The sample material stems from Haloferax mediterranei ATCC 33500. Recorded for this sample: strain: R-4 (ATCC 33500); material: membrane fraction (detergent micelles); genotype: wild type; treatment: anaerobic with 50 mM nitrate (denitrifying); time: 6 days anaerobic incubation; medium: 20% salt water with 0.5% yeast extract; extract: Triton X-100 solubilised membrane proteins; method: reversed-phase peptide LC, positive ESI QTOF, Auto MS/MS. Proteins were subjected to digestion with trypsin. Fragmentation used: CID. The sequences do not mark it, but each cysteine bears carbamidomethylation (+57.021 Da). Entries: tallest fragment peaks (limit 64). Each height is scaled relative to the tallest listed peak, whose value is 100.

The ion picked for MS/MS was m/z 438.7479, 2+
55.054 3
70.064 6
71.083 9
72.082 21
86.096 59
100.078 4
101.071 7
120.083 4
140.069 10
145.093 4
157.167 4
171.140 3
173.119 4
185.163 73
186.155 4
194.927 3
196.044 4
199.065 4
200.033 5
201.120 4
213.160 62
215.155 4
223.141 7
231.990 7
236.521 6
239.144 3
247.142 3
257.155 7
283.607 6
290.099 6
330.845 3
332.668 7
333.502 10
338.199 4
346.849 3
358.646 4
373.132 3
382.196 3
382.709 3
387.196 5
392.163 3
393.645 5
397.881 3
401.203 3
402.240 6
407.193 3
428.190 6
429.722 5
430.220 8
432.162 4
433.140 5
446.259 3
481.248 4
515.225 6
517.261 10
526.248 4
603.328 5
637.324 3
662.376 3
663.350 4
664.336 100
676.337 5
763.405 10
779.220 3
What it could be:
* LVFDQVR (prob. 55%)
* something else (prob. 45%)
Ions assigned:
imm. V	72.08
imm. L/I	86.10
imm. Q	101.07
imm. F	120.08
a2	185.16
b2	213.16
internal VF	247.14
y2-17	257.16
y5^2	332.67
y3	402.24
y4	517.26
y5	664.34
y6	763.41